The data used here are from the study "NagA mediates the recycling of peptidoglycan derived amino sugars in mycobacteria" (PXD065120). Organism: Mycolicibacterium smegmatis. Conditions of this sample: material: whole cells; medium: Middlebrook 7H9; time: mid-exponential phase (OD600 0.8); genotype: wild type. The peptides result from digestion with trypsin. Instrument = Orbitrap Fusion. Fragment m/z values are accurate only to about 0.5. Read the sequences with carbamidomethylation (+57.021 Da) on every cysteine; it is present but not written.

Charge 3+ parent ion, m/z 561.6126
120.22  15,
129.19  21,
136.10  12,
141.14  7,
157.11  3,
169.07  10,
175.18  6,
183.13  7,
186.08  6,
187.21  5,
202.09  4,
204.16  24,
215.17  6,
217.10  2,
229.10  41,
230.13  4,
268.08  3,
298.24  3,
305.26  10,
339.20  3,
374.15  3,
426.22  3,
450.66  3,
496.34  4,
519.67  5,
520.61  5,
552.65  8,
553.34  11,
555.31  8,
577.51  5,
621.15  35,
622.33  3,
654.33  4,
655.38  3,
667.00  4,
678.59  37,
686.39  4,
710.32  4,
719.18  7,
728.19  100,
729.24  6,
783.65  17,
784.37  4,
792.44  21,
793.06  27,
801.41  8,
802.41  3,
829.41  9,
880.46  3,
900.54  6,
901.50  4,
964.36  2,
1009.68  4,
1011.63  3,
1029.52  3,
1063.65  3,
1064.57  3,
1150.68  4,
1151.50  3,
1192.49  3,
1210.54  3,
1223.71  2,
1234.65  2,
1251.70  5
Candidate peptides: {"VEVDSDRVEVYSTGK": 0.99}
Calculated mass: 1681.8159 Da | Explained intensity: 60% | Organism: Mycolicibacterium smegmatis | Observed mass: 1681.816 Da | Residues whose order the peaks leave open: D6-R7, Y11-S12, G14-K15
Fragment assignments: {"129.19": "y1-H2O+", "136.10": "imm Y", "204.16": "y2+", "229.10": "b2+", "305.26": "y3+", "450.66": "b8++", "555.31": "y5+", "577.51": "y10++", "621.15": "y11++", "654.33": "y6+", "678.59": "y12++", "728.19": "y13++", "783.65": "y14-H2O++", "792.44": "y14++", "801.41": "b7+", "802.41": "b7+ isotope", "900.54": "b8+", "1029.52": "b9+"}